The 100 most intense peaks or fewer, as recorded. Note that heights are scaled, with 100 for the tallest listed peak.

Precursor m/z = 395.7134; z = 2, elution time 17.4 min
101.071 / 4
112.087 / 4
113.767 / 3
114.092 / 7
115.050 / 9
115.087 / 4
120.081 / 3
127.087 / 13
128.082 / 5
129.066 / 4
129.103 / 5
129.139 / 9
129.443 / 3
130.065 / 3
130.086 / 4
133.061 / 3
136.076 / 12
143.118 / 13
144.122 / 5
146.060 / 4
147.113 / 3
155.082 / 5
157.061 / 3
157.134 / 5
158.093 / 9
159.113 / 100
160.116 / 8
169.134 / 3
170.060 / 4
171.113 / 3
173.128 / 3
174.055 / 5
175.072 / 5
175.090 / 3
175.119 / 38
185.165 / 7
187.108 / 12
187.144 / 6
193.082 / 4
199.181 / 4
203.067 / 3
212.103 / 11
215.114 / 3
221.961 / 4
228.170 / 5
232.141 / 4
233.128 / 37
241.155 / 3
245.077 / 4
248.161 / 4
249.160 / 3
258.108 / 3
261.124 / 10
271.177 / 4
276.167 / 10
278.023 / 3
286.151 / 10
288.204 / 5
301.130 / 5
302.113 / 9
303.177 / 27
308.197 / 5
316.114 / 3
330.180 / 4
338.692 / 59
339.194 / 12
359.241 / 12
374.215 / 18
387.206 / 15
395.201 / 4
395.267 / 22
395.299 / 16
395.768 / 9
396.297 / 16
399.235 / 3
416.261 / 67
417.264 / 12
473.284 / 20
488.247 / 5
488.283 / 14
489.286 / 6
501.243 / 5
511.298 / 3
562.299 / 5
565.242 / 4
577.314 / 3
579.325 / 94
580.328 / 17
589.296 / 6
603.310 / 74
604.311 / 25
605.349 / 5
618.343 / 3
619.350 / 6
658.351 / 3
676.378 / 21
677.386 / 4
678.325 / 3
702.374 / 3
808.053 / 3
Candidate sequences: {"GGPYLQR": "98%"}
Modifications: none
Monoisotopic mass: 789.4133 Da
Share of listed intensity explained: 38%
Marked peaks: 579.325 (y4), 416.261 (y3), 338.692 (y5^2+), 175.119 (y1), 303.177 (y2), 676.378 (y5), 580.328 (y4 iso1), 339.194 (y5^2+ iso1), 417.264 (y3 iso1), 136.076 (Imm-Y), 212.103 (b3), 286.151 (y2-NH3), 158.093 (y1-NH3), 115.050 (b2), 562.299 (y4-NH3), 488.247 (b5), 112.087 (Imm-R-NH3), 330.180 (y5-NH3^2+), 677.386 (y5 iso1), 101.071 (Imm-Q), 399.235 (y3-NH3)

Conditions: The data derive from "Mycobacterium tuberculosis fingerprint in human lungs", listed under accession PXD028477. Species in the dataset: Homo sapiens and Mycobacterium tuberculosis H37Rv. Experimental condition: material: exhaled breath condensate; extract: total protein, trypsin digest. Digestion of the proteins employed trypsin. The experiment used Q Exactive HF-X as its mass spectrometer.